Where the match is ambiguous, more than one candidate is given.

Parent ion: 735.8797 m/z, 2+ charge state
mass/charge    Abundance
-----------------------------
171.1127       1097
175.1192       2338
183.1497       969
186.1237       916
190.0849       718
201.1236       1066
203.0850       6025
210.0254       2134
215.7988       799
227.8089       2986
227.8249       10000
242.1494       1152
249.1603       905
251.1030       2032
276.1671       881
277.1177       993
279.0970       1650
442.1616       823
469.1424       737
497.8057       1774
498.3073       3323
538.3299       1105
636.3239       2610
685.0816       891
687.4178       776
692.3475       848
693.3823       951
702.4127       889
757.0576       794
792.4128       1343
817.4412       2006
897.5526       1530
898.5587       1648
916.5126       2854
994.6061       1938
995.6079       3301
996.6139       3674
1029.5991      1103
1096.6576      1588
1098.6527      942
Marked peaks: 175.12 -> y1 | 276.17 -> y2 | 702.41 -> y6 | 817.44 -> y7 | 916.51 -> y8 | 1029.60 -> y9 | 279.10 -> b2 | 442.16 -> b3 | 251.10 -> a2
Best match: DYYLVDILAETR (confidence 99%)
Share of listed intensity explained: 20%; Backbone bonds with an ion: 7 of 11; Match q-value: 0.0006

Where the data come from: Protein digestion was performed with trypsin. Recorded on Orbitrap Exploris 240.